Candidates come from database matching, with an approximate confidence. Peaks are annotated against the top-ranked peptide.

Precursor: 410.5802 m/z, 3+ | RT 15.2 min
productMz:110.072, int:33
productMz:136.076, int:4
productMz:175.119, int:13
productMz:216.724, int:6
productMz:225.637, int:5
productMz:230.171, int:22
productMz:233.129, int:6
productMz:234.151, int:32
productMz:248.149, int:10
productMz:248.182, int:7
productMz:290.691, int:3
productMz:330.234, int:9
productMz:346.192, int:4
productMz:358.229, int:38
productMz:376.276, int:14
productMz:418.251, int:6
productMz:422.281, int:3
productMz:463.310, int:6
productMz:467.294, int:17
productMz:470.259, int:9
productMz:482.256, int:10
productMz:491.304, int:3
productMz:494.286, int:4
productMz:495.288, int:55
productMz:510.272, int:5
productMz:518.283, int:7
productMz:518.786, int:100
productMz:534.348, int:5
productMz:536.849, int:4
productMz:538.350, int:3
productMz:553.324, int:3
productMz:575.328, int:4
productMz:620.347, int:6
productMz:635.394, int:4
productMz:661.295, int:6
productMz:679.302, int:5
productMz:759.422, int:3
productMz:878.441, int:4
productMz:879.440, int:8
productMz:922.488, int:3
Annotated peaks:
110.07: immonium H
230.17: whole tag
376.28: y1
463.31: y2
482.26: b2
534.35: y3
635.39: y4
Peptide call: [TMT6plex]-DHLTASK[TMT6plex] [90%]
Calculated mass: 1228.7181 Da | Error: +0.5 ppm | Bonds covered: 5 of 6 | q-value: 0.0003 | Species: Rattus norvegicus | Residues the ladder does not order: D1-H2

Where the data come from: Derived from Rattus norvegicus. Sample conditions: material: adenohypophysis; multiplexed conditions: negative control and GnRH (gonadorelin) treated. Digest: trypsin. For these measurements the instrument was Q Exactive HF and fragmentation was done by HCD.